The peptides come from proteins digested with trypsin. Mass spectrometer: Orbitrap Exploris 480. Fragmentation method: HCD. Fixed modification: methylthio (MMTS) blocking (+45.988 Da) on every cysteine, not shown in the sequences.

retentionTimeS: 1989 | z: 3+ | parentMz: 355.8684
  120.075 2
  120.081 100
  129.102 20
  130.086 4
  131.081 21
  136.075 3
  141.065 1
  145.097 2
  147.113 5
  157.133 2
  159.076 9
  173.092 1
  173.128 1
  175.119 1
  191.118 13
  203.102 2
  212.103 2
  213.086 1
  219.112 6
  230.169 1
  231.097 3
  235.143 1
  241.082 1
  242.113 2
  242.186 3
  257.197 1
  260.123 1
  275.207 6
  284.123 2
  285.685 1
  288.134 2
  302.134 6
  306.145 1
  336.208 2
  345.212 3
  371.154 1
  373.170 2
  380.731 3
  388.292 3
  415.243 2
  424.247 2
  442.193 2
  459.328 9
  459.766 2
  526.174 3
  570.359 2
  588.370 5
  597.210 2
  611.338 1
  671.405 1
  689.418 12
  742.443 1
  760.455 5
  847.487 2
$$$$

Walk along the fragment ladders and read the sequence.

The precursor appears at m/z 355.8684 with charge 3+; its neutral mass is 1064.583 Da.

y ladder (C-terminus first), start = water + proton (19.018):
y1 147.113: +128.095 = K
y2 275.207: +128.094 = K
y3 388.292: +113.085 = L/I
y4 459.328: +71.036 = A
y5 588.370: +129.042 = E
y6 689.418: +101.048 = T
y7 760.455: +71.037 = A
y8 847.487: +87.032 = S
Step from the final y ion to the whole peptide (MH+): 218.10 = a gap that could be A + F

For the b series, read from the N-terminus and start from a proton (1.007):
b2 219.112: +218.105 = a gap that could be A + F
b3 306.145: +87.033 = S

Partial sequence: [218.105]SATEALKK. I and L are not distinguished.

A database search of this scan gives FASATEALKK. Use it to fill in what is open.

FA weighs 218.106, for the gap of 218.105.
The peptide's calculated mass is 1064.587 Da.

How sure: 99%
Matched peaks:
  120.081 immonium F
  131.081 int AS-CO
  129.102 y1-H2O+
  191.118 a2+
  689.418 y6+
  159.076 int AS
  459.328 y4+
  275.207 y2+
  219.112 b2+
  302.134 int ATE
  588.370 y5+
  147.113 y1+
  760.455 y7+
  130.086 y1-NH3+
  242.186 int LK
  231.097 int TE
  345.212 y6++
  380.731 y7++
  388.292 y3+
  424.247 y8++
  847.487 y8+
  373.170 int ATEA
  203.102 int TE-CO
  336.208 y6-H2O++
  242.113 int SAT-H2O
  284.123 int ATE-H2O
  145.097 int AT-CO
  415.243 y8-H2O++
  570.359 y5-H2O+
  459.766 y9++
  288.134 b3-H2O+
  306.145 b3+
  285.685 y5-H2O++
  230.169 y4++
  742.443 y7-H2O+
  141.065 int AS-H2O
  257.197 y2-H2O+
  260.123 int SAT
  173.092 int AT
  671.405 y6-H2O+
  213.086 int TE-H2O